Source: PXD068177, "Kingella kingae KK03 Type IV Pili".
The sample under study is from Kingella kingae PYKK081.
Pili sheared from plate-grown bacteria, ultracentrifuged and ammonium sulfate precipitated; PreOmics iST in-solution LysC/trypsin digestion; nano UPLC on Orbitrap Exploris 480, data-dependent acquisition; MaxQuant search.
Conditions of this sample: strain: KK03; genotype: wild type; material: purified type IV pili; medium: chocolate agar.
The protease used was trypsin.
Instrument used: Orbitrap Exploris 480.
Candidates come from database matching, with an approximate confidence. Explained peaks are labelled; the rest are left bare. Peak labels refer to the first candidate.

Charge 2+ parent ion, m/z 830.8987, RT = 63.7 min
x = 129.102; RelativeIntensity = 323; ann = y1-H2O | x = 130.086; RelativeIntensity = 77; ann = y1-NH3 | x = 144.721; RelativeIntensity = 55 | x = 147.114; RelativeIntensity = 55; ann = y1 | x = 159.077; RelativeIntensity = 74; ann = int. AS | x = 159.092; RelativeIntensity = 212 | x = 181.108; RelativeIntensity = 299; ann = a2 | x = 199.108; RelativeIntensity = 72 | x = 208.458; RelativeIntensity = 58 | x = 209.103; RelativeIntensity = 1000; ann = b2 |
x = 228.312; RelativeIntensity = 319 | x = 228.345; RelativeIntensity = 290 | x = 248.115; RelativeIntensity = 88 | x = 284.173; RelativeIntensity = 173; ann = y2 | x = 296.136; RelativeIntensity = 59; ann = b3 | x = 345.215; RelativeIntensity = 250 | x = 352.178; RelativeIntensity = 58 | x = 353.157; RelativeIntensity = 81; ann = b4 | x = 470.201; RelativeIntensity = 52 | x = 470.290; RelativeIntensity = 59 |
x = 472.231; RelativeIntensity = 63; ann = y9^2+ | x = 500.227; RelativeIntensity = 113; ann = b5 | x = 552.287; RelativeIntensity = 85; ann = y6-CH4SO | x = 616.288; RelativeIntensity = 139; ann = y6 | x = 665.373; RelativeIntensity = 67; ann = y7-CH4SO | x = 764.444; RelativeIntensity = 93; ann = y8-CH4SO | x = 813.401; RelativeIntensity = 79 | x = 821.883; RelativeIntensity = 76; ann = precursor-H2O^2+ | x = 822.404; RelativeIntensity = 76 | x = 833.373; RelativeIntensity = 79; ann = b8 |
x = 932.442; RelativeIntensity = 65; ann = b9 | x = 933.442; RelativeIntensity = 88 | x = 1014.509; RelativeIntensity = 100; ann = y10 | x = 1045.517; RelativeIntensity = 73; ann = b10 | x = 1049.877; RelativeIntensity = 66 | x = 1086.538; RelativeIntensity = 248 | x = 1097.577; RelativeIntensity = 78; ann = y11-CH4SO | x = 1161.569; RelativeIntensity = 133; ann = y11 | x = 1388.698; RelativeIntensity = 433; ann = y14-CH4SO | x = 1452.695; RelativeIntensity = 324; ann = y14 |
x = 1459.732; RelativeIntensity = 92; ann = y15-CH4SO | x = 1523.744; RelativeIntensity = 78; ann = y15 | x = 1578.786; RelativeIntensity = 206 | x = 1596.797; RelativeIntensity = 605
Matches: {"HASGFFADVLGGM[Oxidation]AHK": "very strong, 99%"}
Cleavages seen: 12 of 15
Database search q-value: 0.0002
Source protein: Porin (porB_2, A0AAX2J0L4)
Protein's organism: Kingella kingae
Measured neutral mass: 1659.783 Da
Order not fixed by the main ion series: G11-A14